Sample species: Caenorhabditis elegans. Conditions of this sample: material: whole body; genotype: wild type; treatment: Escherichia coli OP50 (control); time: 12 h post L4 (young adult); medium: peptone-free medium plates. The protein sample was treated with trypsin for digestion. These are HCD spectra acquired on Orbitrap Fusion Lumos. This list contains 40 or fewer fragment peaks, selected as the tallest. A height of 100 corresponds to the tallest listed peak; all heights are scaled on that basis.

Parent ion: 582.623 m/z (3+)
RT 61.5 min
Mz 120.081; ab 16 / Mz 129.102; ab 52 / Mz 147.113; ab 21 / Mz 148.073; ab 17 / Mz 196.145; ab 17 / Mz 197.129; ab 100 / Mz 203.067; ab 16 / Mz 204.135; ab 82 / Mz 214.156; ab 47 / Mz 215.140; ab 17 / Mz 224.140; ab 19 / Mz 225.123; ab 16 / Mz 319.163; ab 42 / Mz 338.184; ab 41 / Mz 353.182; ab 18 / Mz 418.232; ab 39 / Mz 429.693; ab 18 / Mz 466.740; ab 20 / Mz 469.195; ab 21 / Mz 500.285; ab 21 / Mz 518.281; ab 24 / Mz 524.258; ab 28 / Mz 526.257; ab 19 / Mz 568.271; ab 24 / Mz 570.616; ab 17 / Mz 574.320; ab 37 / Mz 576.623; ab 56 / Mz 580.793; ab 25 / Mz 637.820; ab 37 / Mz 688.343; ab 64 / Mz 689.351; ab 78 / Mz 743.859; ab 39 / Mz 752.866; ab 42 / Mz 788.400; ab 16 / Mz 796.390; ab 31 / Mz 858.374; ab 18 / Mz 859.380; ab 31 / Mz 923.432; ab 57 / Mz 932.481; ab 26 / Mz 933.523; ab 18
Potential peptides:
1. QIETNLDDKN[Deamidated]GVVDGK	99%
Elemental formula: C72H120N20O30
Bonds covered: 12 of 15
Taxon: Caenorhabditis elegans
Order taken from the database: Q1-I2, D8-K9, G11-V12
Identified fragments: 147.113 [y1], 204.135 [y2], 319.163 [y3], 418.232 [y4], 574.320 [y6], 689.351 [y7], 932.481 [y9], 466.740 [y9++], 524.258 [y10++], 580.793 [y11++], 637.820 [y12++], 688.343 [y13++], 752.866 [y14++], 129.102 [y1-H2O], 743.859 [y14-H2O++], 224.140 [b2-H2O], 225.123 [b2-NH3], 353.182 [b3-H2O], 568.271 [b5-H2O], 796.390 [b7-H2O], 214.156 [a2], 576.623 [parent-H2O+++]